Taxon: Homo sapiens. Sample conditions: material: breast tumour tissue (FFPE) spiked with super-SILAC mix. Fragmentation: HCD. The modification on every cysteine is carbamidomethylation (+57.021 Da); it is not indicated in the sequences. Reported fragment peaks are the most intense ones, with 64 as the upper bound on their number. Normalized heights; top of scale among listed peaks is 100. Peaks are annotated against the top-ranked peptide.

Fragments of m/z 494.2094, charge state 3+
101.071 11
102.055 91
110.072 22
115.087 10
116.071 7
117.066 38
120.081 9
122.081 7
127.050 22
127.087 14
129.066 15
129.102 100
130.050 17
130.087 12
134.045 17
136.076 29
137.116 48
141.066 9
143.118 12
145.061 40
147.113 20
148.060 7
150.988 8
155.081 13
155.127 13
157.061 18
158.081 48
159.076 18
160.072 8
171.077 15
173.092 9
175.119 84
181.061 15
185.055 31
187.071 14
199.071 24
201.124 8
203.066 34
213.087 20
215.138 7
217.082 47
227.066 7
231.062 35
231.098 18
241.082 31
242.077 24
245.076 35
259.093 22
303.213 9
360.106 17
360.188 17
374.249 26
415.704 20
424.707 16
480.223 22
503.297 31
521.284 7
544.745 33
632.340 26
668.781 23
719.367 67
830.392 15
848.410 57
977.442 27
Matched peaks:
175.119,y1
303.213,y2
374.249,y3
503.297,y4
632.340,y5
719.367,y6
360.188,y6^2
848.410,y7
424.707,y7^2
977.442,y8
668.781,y11^2
145.061,b2
830.392,y7-18
415.704,y7-18^2
480.223,y8-18^2
544.745,y9-18^2
127.050,b2-18
242.077,b3-18
117.066,a2
360.106,int DDE
102.055,imm(E)
Putative peptide: GSDDEEESEEAKR (confidence 99%)
Molecular formula: C56H89N17O30
Error: +6.9 ppm
Matched intensity: 45%
Bonds covered: 9 of 12
Source protein: Elongation factor 1-beta (EEF1B2, P24534)
Taxon: Homo sapiens
Precursor neutral mass: 1479.606 Da
Stretches of unproven order: G1-S2, D3-E5